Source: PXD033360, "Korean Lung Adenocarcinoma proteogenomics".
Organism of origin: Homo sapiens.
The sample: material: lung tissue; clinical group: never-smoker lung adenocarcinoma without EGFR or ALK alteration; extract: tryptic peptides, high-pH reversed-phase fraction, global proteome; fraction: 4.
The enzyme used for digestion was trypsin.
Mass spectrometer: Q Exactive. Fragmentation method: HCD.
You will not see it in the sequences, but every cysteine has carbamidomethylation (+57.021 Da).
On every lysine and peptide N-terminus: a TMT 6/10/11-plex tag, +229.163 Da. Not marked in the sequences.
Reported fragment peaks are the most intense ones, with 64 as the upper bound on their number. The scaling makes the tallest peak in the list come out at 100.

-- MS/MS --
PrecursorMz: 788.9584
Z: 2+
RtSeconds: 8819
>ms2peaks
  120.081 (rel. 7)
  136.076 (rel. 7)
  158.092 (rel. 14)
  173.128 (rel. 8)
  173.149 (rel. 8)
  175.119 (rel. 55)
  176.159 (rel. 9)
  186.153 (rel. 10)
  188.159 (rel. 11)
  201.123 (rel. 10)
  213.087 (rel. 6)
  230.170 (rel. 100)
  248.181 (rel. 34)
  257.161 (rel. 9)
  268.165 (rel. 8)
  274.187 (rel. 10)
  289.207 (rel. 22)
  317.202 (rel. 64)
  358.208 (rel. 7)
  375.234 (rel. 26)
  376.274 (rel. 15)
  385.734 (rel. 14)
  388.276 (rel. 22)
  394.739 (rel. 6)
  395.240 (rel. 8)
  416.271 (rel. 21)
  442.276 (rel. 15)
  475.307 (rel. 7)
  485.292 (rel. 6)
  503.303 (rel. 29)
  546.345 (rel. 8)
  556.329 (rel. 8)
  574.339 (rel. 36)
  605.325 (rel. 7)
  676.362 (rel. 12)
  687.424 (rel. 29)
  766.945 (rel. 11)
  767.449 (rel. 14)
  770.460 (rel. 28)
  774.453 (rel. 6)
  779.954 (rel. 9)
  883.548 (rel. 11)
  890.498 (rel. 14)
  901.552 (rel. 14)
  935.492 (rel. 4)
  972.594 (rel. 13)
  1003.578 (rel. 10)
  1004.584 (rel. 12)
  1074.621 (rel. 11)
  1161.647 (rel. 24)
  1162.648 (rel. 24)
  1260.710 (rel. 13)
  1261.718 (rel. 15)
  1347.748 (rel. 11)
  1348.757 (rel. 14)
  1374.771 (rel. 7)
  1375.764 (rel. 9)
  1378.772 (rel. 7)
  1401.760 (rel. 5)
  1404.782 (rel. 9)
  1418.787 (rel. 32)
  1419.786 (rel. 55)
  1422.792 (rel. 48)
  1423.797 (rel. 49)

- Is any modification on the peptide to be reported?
  No reportable modification.

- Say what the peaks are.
  230.170 = cleaved tag, 317.202 = b1, 175.119 = y1, 574.339 = b4, 687.424 = b5, 503.303 = b3, 770.460 = b6-H2O, 375.234 = y3, 1162.648 = y11 13C, 1161.647 = y11, 289.207 = a1, 388.276 = a2, 416.271 = b2, 1261.718 = y12 13C, 901.552 = b7, 158.092 = y1-NH3, 890.498 = y8, 1260.710 = y12, 972.594 = b8, 676.362 = y6, 1004.584 = y9 13C, 883.548 = b7-H2O, 1074.621 = y10, 201.123 = internal TV, 274.187 = y2, 1003.578 = y9, 779.954 = prec-H2O²⁺, 257.161 = y2-NH3, 173.128 = internal TV-CO, 556.329 = b4-H2O, 546.345 = a4, 605.325 = y5, 475.307 = a3, 358.208 = y3-NH3, 485.292 = b3-H2O

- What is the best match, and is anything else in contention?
  1) SVSALTLATETVR (prob. 99%)

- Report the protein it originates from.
  T-complex protein 1 subunit delta (CCT4, P50991), residues 515 to 527.